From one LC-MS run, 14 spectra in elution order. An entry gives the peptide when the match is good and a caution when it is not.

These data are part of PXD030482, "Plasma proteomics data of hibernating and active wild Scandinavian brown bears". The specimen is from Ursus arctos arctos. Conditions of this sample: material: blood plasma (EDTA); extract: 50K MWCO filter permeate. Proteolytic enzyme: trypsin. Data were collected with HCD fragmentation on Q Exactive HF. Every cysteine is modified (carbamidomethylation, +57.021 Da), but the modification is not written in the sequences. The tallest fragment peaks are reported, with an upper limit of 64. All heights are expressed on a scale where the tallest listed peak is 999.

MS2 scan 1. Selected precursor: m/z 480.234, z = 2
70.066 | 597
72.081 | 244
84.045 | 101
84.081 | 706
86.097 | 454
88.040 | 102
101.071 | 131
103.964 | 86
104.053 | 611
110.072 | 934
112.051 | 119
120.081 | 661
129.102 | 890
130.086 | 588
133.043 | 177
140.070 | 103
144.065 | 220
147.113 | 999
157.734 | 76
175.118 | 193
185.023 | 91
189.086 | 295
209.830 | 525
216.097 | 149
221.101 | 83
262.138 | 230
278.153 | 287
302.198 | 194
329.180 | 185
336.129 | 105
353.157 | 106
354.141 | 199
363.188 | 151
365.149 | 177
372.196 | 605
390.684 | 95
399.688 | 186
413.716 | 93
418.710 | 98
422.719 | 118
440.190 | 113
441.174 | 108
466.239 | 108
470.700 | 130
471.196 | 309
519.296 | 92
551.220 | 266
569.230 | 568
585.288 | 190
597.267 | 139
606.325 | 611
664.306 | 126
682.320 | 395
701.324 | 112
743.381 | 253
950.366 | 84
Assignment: DTHSQIMK
Assignment confidence: 99%
Lower-ranked matches: none close
Elemental formula: C39H66N12O14S
Calculated monoisotopic mass: 958.4542 Da
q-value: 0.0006
Measured neutral mass: 958.453 Da
Peak labels:
84.045 → Q-NH3 immonium
84.081 → K-NH3 immonium
86.097 → L/I immonium
88.040 → a1+
101.071 → Q immonium
104.053 → M immonium
110.072 → H immonium
129.102 → y1-H2O+
130.086 → y1-NH3+
147.113 → y1+
189.086 → a2+
216.097 → internal-SQ
278.153 → y2+
329.180 → internal-SQI
336.129 → b3-H2O+
353.157 → internal-HSQ
354.141 → b3+
363.188 → y6-H2O++
372.196 → y6++
413.716 → y7-H2O++
422.719 → y7++
441.174 → b4+
466.239 → internal-HSQI
519.296 → y4+
551.220 → b5-H2O+
569.230 → b5+
606.325 → y5+
664.306 → b6-H2O+
682.320 → b6+
743.381 → y6+

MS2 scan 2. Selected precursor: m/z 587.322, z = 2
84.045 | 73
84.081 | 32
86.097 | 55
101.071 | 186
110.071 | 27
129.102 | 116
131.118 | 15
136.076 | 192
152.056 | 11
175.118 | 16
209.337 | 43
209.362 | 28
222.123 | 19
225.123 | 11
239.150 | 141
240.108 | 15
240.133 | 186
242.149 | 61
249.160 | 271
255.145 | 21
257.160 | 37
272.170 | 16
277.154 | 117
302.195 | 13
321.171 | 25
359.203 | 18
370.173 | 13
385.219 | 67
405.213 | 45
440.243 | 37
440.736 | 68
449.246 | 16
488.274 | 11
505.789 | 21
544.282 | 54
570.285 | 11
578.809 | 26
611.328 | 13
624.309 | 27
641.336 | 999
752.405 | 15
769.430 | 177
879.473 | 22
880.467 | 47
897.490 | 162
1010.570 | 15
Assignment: YLQKPGQSPR
Assignment confidence: 99%
Lower-ranked matches: none close
Elemental formula: C52H84N16O15
Calculated monoisotopic mass: 1172.6302 Da
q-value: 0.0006
Measured neutral mass: 1172.629 Da
Peak labels:
84.045 → Q-NH3 immonium
84.081 → K-NH3 immonium
86.097 → L/I immonium
101.071 → Q immonium
136.076 → Y immonium
175.118 → y1+
242.149 → internal-LQ
249.160 → a2+
255.145 → y2-NH3+
257.160 → internal-QK
272.170 → y2+
277.154 → b2+
321.171 → y6++
359.203 → y3+
370.173 → internal-PGQS
385.219 → y7++
405.213 → b3+
440.243 → y8-H2O++
440.736 → y8-NH3++
449.246 → y8++
505.789 → y9++
544.282 → y5+
578.809 → precursor-NH3++
624.309 → y6-NH3+
641.336 → y6+
752.405 → y7-NH3+
769.430 → y7+
879.473 → y8-H2O+
880.467 → y8-NH3+
897.490 → y8+
1010.570 → y9+

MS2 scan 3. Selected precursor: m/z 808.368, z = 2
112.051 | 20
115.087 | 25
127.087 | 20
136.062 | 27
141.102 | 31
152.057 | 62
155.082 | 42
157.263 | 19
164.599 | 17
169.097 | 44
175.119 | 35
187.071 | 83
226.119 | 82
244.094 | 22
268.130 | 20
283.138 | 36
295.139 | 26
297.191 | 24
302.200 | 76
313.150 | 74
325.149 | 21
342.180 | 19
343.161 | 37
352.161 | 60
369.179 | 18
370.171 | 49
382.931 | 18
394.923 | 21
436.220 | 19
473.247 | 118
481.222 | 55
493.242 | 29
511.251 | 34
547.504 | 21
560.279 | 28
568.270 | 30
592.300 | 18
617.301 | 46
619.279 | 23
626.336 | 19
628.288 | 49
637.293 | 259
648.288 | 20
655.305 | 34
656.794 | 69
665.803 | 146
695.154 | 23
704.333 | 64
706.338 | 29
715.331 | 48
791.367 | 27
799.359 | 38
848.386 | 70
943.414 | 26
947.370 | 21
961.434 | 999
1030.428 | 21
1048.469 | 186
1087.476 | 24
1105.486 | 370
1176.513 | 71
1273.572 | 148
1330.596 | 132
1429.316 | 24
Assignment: GEVGPAGSP[+15.9949]GSSGSP[+15.9949]GQR
Assignment confidence: 75%
Lower-ranked matches: none close
Measured neutral mass: 1614.721 Da
Peak labels:
127.087 → internal-GP-CO
141.102 → internal-PA-CO
155.082 → internal-GP
169.097 → internal-PA
175.119 → y1+
187.071 → b2+
226.119 → internal-GPA
268.130 → b3-H2O+
283.138 → internal-GPAG
313.150 → internal-PAGS
325.149 → b4-H2O+
343.161 → b4+
473.247 → y4+
481.222 → y10++
493.242 → b6-H2O+
511.251 → b6+
560.279 → y5+
568.270 → b7+
617.301 → y6+
628.288 → y14-H2O++
637.293 → y14++
655.305 → b8+
656.794 → y15-H2O++
665.803 → y15++
704.333 → y7+
706.338 → y16-H2O++
715.331 → y16++
791.367 → y8+
799.359 → precursor-H2O++
848.386 → y9+
943.414 → y10-H2O+
961.434 → y10+
1048.469 → y11+
1087.476 → y12-H2O+
1105.486 → y12+
1176.513 → y13+
1273.572 → y14+
1330.596 → y15+

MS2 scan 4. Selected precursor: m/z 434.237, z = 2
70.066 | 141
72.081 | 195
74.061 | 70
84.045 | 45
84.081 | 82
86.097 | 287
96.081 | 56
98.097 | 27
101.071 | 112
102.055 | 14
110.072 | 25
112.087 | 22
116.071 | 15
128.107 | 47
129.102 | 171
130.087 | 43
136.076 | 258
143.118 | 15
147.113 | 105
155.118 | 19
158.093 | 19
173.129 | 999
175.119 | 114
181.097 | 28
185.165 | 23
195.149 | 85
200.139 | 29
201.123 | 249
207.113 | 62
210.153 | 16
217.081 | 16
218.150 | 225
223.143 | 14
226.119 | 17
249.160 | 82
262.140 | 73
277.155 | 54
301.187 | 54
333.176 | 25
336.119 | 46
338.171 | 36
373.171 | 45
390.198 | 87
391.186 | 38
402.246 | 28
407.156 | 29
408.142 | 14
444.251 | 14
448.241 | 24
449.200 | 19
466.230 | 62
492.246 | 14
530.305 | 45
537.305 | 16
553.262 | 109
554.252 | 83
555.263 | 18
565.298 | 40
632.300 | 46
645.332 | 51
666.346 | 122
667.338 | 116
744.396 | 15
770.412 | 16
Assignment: SLISGFDK via the M+1 peak
Assignment confidence: 85%
Lower-ranked matches: none close
Elemental formula: C39H63N9O13
Calculated monoisotopic mass: 865.4545 Da
Measured neutral mass: 866.459 Da (M+1 peak)
Peak labels:
84.081 → K-NH3 immonium
86.097 → L/I immonium
129.102 → y1-H2O+
130.087 → y1-NH3+
147.113 → y1+
173.129 → a2+
201.123 → b2+
262.140 → y2+
407.156 → internal-SGFD
449.200 → y4-NH3+
466.230 → y4+
553.262 → y5+
666.346 → y6+

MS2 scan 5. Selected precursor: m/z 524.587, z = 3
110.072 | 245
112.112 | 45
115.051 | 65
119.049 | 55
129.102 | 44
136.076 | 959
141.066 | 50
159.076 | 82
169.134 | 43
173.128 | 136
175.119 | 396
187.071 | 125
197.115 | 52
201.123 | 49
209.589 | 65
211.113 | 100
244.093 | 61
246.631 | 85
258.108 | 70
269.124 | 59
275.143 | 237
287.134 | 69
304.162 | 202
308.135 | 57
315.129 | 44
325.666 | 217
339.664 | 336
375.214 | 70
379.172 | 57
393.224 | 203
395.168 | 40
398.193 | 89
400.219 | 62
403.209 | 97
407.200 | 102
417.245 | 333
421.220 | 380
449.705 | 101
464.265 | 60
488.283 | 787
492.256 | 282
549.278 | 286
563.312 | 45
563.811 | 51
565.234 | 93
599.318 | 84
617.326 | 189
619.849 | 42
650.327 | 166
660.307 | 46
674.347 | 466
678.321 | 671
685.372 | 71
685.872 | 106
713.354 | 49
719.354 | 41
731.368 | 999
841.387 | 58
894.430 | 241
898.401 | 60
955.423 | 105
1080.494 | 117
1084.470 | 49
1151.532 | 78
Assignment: [+26.0157]-IGSHAGEYGGEALER
Assignment confidence: 85%
Lower-ranked matches: none close
Calculated monoisotopic mass: 1570.7376 Da
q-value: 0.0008
Measured neutral mass: 1570.739 Da
Peak labels:
110.072 → H immonium
112.112 → a1+
115.051 → internal-GG
136.076 → Y immonium
159.076 → internal-GE-CO
169.134 → a2+
175.119 → y1+
187.071 → internal-GE
211.113 → b4++
244.093 → internal-GGE
246.631 → b5++
258.108 → internal-AGE
275.143 → b6++
287.134 → y2-NH3+
304.162 → y2+
315.129 → internal-GGEA
339.664 → b7++
393.224 → a4+
395.168 → internal-HAGE
400.219 → y3-NH3+
403.209 → b4-H2O+
417.245 → y3+
421.220 → b4+
449.705 → b9++
464.265 → a5+
488.283 → y4+
492.256 → b5+
549.278 → b6+
599.318 → y5-H2O+
617.326 → y5+
650.327 → a7+
660.307 → b7-H2O+
674.347 → y6+
678.321 → b7+
713.354 → y7-H2O+
731.368 → y7+
841.387 → b8+
894.430 → y8+
898.401 → b9+
955.423 → b10+
1080.494 → y10+
1084.470 → b11+
1151.532 → y11+

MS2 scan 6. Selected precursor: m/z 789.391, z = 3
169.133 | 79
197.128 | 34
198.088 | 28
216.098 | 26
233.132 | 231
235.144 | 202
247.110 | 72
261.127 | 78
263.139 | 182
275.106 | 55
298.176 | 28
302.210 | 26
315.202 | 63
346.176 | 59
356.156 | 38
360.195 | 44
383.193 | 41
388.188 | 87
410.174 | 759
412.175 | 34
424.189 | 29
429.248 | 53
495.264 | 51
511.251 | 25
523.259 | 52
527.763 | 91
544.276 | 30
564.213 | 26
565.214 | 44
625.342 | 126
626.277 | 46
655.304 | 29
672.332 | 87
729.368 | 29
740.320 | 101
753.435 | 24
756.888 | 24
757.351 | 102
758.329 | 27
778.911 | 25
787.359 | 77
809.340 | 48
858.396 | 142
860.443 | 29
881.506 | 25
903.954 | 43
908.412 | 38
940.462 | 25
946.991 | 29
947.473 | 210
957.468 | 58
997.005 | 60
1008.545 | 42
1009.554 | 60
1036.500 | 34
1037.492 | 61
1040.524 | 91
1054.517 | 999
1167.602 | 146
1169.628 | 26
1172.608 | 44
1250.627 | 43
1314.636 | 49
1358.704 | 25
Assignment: not identified
Measured neutral mass: 2365.151 Da

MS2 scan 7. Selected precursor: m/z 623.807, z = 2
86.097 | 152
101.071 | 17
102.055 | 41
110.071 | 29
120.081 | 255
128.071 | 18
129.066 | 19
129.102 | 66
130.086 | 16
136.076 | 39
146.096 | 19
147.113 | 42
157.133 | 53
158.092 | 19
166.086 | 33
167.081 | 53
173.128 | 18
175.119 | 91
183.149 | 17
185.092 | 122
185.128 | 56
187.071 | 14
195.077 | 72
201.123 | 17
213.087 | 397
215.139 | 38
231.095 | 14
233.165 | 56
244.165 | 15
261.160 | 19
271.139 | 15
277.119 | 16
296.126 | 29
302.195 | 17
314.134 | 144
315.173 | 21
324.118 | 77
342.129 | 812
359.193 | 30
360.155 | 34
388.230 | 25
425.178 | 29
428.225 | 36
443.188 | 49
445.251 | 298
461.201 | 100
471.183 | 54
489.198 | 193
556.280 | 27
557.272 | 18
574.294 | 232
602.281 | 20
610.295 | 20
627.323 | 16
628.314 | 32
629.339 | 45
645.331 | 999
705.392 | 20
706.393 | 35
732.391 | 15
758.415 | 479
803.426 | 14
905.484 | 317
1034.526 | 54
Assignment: [+26.0157]-EGEFIAEGGGVR
Assignment confidence: 85%
Lower-ranked matches: none close
Calculated monoisotopic mass: 1245.5990 Da
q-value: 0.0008
Measured neutral mass: 1245.599 Da
Peak labels:
86.097 → L/I immonium
102.055 → E immonium
120.081 → F immonium
128.071 → a1+
157.133 → internal-IA-CO
158.092 → y1-NH3+
175.119 → y1+
185.092 → a2+
185.128 → internal-IA
187.071 → internal-GE
195.077 → b2-H2O+
213.087 → b2+
233.165 → internal-FI-CO
261.160 → internal-FI
271.139 → internal-GGGV
277.119 → internal-EF
314.134 → a3+
324.118 → b3-H2O+
342.129 → b3+
388.230 → y4+
428.225 → y5-NH3+
445.251 → y5+
461.201 → a4+
471.183 → b4-H2O+
489.198 → b4+
556.280 → y6-H2O+
557.272 → y6-NH3+
574.294 → y6+
602.281 → b5+
627.323 → y7-H2O+
645.331 → y7+
758.415 → y8+
905.484 → y9+
1034.526 → y10+

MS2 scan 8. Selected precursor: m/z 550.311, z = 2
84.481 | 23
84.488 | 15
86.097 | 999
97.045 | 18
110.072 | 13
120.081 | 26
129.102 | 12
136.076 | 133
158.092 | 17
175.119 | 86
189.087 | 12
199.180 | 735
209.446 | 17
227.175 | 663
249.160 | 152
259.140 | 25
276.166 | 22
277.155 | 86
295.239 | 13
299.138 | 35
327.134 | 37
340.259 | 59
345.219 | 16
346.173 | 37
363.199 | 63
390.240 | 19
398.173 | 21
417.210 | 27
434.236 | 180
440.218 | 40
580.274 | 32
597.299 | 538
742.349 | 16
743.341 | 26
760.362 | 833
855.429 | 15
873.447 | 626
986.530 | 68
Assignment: unidentified
Measured neutral mass: 1098.607 Da

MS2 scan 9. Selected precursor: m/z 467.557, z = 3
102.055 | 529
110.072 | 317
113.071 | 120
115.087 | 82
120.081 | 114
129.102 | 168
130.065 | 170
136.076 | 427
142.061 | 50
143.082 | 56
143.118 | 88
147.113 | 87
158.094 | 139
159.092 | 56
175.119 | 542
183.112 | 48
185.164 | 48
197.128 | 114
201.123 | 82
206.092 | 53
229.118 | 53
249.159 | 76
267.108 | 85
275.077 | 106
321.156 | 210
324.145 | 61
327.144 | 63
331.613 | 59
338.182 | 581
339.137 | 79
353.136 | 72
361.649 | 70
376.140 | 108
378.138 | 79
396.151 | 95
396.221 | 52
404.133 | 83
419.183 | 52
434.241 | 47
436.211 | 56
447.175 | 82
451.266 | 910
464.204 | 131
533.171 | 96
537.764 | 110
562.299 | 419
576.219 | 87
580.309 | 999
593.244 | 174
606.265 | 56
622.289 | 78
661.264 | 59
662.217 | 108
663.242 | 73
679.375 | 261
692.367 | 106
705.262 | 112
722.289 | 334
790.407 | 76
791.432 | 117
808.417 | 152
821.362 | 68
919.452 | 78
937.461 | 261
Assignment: [+26.0157]-NWHEEVELYR
Assignment confidence: 90%
Lower-ranked matches: none close
Calculated monoisotopic mass: 1399.6521 Da
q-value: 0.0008
Measured neutral mass: 1399.649 Da
Peak labels:
102.055 → E immonium
110.072 → H immonium
113.071 → a1+
136.076 → Y immonium
158.094 → y1-NH3+
159.092 → W immonium
175.119 → y1+
201.123 → internal-EV-CO
229.118 → internal-EV
267.108 → internal-HE
321.156 → y2-NH3+
324.145 → internal-WH
327.144 → b2+
338.182 → y2+
353.136 → b5-NH3++
361.649 → b5++
378.138 → internal-HEE-H2O
396.151 → internal-HEE
434.241 → y3-NH3+
436.211 → a3+
447.175 → b3-NH3+
451.266 → y3+
464.204 → b3+
537.764 → y8++
562.299 → y4-H2O+
576.219 → b4-NH3+
580.309 → y4+
593.244 → b4+
622.289 → y9-NH3++
679.375 → y5+
705.262 → b5-NH3+
722.289 → b5+
790.407 → y6-H2O+
808.417 → y6+
821.362 → b6+
919.452 → y7-H2O+
937.461 → y7+

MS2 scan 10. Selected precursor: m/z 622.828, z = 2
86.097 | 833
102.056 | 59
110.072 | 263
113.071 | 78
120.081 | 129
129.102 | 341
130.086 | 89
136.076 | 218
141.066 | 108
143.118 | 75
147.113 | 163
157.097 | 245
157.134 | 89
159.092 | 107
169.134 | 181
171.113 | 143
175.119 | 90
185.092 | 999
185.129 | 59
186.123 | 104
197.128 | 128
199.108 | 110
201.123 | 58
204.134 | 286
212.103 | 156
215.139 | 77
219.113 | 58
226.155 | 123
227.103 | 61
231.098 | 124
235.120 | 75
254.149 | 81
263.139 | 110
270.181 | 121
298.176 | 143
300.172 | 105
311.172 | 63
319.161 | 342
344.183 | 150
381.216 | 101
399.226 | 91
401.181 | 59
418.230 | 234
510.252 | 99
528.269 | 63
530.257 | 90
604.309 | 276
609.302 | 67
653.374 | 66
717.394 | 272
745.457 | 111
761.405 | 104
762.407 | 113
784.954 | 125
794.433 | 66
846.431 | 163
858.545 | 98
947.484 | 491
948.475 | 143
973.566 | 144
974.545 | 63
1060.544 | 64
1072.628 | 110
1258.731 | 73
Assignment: [+26.0157]-TGITELWVDGK
Assignment confidence: 85%
Lower-ranked matches: none close
Calculated monoisotopic mass: 1243.6449 Da
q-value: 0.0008
Measured neutral mass: 1243.641 Da
Peak labels:
86.097 → L/I immonium
102.056 → E immonium
129.102 → y1-H2O+
130.086 → y1-NH3+
143.118 → internal-GI-CO
147.113 → y1+
157.097 → a2+
159.092 → W immonium
171.113 → internal-GI
185.092 → b2+
186.123 → y2-H2O+
197.128 → internal-IT-H2O
204.134 → y2+
215.139 → internal-IT
231.098 → internal-TE
270.181 → a3+
298.176 → b3+
300.172 → internal-LW
319.161 → y3+
344.183 → internal-ITE
381.216 → b4-H2O+
399.226 → b4+
401.181 → internal-WVD
418.230 → y4+
510.252 → b5-H2O+
528.269 → b5+
604.309 → y5+
717.394 → y6+
846.431 → y7+
947.484 → y8+

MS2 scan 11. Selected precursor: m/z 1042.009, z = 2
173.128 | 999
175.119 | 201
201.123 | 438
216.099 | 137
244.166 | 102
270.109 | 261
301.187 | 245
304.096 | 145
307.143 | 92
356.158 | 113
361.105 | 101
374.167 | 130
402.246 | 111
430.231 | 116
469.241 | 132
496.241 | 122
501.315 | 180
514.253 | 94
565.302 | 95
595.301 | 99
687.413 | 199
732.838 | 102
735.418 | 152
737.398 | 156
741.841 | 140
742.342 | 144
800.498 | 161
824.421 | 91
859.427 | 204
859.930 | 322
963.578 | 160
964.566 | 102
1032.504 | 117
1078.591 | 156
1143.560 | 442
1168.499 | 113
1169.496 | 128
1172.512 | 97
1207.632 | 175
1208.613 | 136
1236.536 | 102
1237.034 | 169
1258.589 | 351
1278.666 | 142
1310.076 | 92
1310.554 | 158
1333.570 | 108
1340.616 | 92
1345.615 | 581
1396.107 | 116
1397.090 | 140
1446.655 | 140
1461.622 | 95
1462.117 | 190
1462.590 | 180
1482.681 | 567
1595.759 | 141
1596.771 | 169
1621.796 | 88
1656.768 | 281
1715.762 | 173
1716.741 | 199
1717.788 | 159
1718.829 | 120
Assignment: ASQSLLHSN[+0.9840]GNTYLSWFR via the M+1 peak
Assignment confidence: 75%
Lower-ranked matches: none close
Measured neutral mass: 2082.003 Da (M+1 peak)
Peak labels:
175.119 → y1+
270.109 → b3-NH3+
356.158 → b4-H2O+
374.167 → b4+
469.241 → b5-H2O+
595.301 → y4+
732.838 → y12-H2O++
737.398 → b7+
741.841 → y12++
742.342 → y12++ 13C
824.421 → b8+
1032.504 → precursor-H2O++
1143.560 → y9+
1258.589 → y10+
1345.615 → y11+
1482.681 → y12+
1595.759 → y13+
1596.771 → y13+ 13C

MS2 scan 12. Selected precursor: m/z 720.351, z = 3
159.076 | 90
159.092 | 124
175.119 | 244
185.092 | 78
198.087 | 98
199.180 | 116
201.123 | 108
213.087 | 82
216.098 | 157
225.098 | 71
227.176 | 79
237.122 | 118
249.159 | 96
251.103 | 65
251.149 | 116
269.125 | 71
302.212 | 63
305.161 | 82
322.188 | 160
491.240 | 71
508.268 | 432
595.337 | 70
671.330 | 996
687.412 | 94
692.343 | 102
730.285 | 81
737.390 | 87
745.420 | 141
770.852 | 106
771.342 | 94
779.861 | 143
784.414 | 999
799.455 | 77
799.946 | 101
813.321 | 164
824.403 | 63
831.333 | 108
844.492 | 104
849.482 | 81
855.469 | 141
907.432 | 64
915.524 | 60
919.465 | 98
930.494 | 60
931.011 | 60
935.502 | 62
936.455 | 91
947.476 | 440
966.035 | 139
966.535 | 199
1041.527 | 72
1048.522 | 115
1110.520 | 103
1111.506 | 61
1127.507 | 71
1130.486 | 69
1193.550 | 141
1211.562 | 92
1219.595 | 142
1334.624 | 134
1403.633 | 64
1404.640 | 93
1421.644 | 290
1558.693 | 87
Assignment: ASQSLLHSN[+0.9840]GNTYLYWFR via the M+1 peak
Assignment confidence: 90%
Lower-ranked matches: none close
Elemental formula: C99H140N26O29
Calculated monoisotopic mass: 2157.0280 Da
Measured neutral mass: 2158.031 Da (M+1 peak)
Peak labels:
159.076 → b2+
159.092 → W immonium
175.119 → y1+
198.087 → internal-SQ-H2O
199.180 → internal-LL-CO
201.123 → internal-SL
216.098 → internal-SQ
225.098 → internal-HS
227.176 → internal-LL
251.149 → internal-LH
269.125 → b3-H2O+
305.161 → y2-NH3+
322.188 → y2+
491.240 → y3-NH3+
508.268 → y3+
671.330 → y4+
737.390 → b7+
770.852 → y12-H2O++
771.342 → y12-NH3++
779.861 → y12++
784.414 → y5+
936.455 → y15++
947.476 → y6+
1048.522 → y7+
1110.520 → b11+
1193.550 → b12-H2O+
1211.562 → b12+
1219.595 → y9+
1334.624 → y10+
1403.633 → y11-H2O+
1404.640 → y11-NH3+
1421.644 → y11+
1558.693 → y12+

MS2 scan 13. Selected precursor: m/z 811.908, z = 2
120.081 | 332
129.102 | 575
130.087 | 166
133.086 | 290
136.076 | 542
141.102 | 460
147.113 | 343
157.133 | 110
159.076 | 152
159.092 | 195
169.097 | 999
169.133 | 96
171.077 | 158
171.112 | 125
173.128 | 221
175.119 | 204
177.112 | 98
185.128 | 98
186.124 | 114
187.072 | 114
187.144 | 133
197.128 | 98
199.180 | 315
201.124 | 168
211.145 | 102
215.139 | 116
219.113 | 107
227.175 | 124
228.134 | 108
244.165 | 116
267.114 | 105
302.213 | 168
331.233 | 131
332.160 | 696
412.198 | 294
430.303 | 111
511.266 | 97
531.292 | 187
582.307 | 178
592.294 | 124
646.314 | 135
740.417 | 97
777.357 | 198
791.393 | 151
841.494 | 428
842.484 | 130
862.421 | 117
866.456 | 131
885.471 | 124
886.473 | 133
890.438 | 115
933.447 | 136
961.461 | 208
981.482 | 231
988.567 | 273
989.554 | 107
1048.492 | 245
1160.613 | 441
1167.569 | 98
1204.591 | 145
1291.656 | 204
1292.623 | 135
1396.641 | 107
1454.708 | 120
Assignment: PAYMGDFPWQVAIK
Assignment confidence: 99%
Lower-ranked matches: none close
Elemental formula: C78H111N17O19S
Calculated monoisotopic mass: 1621.7963 Da
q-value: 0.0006
Measured neutral mass: 1621.801 Da
Peak labels:
120.081 → F immonium
129.102 → y1-H2O+
130.087 → y1-NH3+
136.076 → Y immonium
141.102 → a2+
147.113 → y1+
157.133 → internal-AI-CO
159.092 → W immonium
169.097 → b2+
171.112 → internal-VA
185.128 → internal-AI
228.134 → internal-QV
331.233 → y3+
332.160 → b3+
412.198 → internal-PWQ
430.303 → y4+
511.266 → internal-PWQV
582.307 → internal-PWQVA
841.494 → y7+
988.567 → y8+
1160.613 → y10+
1291.656 → y11+
1454.708 → y12+

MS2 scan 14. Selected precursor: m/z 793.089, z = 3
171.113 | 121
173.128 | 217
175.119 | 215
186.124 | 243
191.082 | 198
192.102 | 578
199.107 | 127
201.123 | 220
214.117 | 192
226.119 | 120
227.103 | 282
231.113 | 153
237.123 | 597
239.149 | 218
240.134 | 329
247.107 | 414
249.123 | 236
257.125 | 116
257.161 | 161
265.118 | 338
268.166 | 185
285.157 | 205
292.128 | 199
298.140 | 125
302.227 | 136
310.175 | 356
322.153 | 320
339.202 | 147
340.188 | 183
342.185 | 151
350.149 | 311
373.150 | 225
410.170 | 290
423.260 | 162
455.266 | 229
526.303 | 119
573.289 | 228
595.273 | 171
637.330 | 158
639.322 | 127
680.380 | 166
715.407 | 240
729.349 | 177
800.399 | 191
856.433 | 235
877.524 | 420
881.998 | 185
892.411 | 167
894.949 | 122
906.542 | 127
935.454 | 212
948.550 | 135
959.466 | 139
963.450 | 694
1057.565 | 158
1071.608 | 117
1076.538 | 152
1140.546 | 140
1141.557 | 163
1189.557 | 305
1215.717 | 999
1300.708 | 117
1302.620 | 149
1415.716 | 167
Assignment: YTYWYQQKPGLAPMLIIYK via the M+1 peak
Assignment confidence: 90%
Lower-ranked matches: none close
Elemental formula: C117H170N24O27S
Calculated monoisotopic mass: 2375.2388 Da
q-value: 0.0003
Measured neutral mass: 2376.245 Da (M+1 peak)
Peak labels:
237.123 → a2+
247.107 → b2-H2O+
265.118 → b2+
268.166 → internal-PGL
310.175 → y2+
339.202 → internal-PGLA
342.185 → internal-PML
410.170 → b3-H2O+
423.260 → y3+
455.266 → internal-PMLI
877.524 → y7+
881.998 → y15++
948.550 → y8+
1215.717 → y11+